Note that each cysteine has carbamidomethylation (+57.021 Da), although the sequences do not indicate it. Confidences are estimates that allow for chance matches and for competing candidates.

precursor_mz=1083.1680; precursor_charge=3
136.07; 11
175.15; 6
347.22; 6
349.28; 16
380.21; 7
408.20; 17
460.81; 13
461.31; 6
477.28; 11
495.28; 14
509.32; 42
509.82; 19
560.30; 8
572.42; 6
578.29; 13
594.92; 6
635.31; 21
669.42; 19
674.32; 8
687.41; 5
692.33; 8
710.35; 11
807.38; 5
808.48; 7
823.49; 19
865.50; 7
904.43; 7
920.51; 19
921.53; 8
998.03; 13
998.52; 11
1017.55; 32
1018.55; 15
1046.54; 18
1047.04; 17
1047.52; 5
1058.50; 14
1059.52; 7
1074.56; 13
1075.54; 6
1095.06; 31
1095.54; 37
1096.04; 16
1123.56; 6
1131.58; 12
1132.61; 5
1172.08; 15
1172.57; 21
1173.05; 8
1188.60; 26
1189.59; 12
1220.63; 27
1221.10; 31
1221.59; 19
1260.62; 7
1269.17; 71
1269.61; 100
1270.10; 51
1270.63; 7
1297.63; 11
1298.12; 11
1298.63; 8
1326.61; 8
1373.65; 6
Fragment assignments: 175.15 [y1 +R], 347.22 [y3 +GD], 572.42 [y6 +PGA], 669.42 [y7 +P], 823.49 [y9 +PG], 920.51 [y10 +P], 460.81 [y10^2], 1017.55 [y11 +P], 509.32 [y11^2], 1074.56 [y12 +G], 1131.58 [y13 +G], 1188.60 [y14 +G], 594.92 [y14^2], 1373.65 [y17 +GGA], 687.41 [y17^2], 998.03 [y26^2], 1046.54 [y27^2 +P], 1095.06 [y28^2 +P], 1123.56 [y29^2 +G], 1172.08 [y30^2 +P], 1220.63 [y31^2 +P], 1269.61 [y32^2 +P], 1298.12 [y33^2 +G], 1326.61 [y34^2 +G], 136.07 [immonium Y], 921.53 [y10 isotope], 1018.55 [y11 isotope], 1075.54 [y12 isotope], 1132.61 [y13 isotope], 1189.59 [y14 isotope]
Suggested sequence: (carb)-SDYSTGGPPPGPPPPAGGGGGAGGAGGGPPPGPPGAGDR
Reliability: 40%
Observed mass: 3246.482 Da

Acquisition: The biological source of the sample is Homo sapiens. The proteins were cleaved with trypsin. Instrument: Orbitrap Fusion Lumos, HCD. Fragment tolerance: 0.5 m/z.